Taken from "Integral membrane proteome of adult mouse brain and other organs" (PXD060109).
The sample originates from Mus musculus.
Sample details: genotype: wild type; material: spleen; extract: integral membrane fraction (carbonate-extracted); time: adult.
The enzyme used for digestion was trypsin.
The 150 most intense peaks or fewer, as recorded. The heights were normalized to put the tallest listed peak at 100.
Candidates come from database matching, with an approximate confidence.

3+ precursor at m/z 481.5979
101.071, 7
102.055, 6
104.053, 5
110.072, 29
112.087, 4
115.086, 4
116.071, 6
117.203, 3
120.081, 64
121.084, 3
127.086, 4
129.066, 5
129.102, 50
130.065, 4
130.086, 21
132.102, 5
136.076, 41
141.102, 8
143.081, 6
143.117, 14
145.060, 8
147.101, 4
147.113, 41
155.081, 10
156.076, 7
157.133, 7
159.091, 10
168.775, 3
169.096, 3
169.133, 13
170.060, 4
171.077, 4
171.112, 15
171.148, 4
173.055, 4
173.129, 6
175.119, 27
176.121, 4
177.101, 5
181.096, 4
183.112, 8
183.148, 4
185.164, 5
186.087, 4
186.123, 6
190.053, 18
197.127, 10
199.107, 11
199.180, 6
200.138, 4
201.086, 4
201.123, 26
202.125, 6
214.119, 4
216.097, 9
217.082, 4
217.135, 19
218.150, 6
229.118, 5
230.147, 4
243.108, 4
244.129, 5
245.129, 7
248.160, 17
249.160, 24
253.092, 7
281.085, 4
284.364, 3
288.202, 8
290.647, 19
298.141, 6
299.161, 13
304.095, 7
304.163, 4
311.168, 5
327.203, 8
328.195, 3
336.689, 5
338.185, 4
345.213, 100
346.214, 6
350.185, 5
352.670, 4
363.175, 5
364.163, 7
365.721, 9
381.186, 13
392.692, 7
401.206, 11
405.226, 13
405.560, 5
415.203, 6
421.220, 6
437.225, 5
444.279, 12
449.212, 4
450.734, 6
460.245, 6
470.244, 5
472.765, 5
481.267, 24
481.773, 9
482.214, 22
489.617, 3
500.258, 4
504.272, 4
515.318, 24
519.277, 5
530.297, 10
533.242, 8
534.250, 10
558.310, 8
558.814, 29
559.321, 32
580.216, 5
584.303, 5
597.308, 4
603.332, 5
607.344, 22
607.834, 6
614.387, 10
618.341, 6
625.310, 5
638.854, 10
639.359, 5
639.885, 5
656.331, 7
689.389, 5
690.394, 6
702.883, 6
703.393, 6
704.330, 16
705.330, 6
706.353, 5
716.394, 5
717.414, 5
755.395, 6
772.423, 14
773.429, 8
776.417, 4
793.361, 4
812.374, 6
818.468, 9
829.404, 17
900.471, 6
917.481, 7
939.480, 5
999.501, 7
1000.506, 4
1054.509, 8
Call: KDHPFGFVAVPTK, probability 0.99
Mods: none
Chemical formula: C69H103N17O17
Monoisotopic mass: 1441.7718 Da
Precursor error: +0.1 ppm
Explained intensity: 34%
Cleavages seen: 9 of 12
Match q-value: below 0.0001
Fragment annotation: immonium H = 110.072; y2-NH3^2 = 116.071; immonium F = 120.081; immonium F 13C = 121.084; y1-H2O = 129.102; y1-NH3 = 130.086; y1 = 147.113; y2-H2O = 230.147; b2 = 244.129; y2 = 248.160; y5-H2O^2 = 249.160; GFV internal = 304.163; y3-H2O = 327.203; y3 = 345.213; y3 13C = 346.214; b3-H2O = 363.175; b3-NH3 = 364.163; b3 = 381.186; b7^2 = 415.203; y4 = 444.279; b9^2 = 500.258; y5 = 515.318; y6 = 614.387; b5 = 625.310; b7-NH3 = 812.374; y8 = 818.468; b7 = 829.404; b9 = 999.501; b9 13C = 1000.506